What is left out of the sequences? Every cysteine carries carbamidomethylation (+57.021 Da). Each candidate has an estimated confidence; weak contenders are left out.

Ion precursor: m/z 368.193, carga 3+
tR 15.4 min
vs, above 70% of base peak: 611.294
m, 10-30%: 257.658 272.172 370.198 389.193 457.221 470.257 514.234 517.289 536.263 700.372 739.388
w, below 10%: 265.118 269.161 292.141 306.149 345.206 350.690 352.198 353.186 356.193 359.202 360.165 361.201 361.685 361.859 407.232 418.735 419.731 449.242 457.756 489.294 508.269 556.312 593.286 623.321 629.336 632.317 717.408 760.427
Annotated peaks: {"265.118": "b2", "292.141": "internal GPH", "306.149": "y6²⁺", "360.165": "y3", "361.685": "y7-NH3²⁺", "370.198": "y7²⁺", "389.193": "internal PGPH", "419.731": "y8²⁺", "457.221": "y4", "470.257": "y9²⁺", "514.234": "y5", "536.263": "internal PGPHF", "611.294": "y6", "629.336": "b6-NH3", "739.388": "y7"}
Candidates:
* YTVKPGPHFG [99%]
Chemical formula: C53H75N13O13
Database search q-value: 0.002
Taxon: Myxococcus xanthus

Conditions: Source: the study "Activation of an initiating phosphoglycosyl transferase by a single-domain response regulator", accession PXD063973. The sample was taken from Myxococcus xanthus DK 1622. Experimental condition: strain: DK1622 background; material: cells. The protease here was trypsin. Tandem mass spectra were obtained on Orbitrap Exploris 480 by means of HCD fragmentation.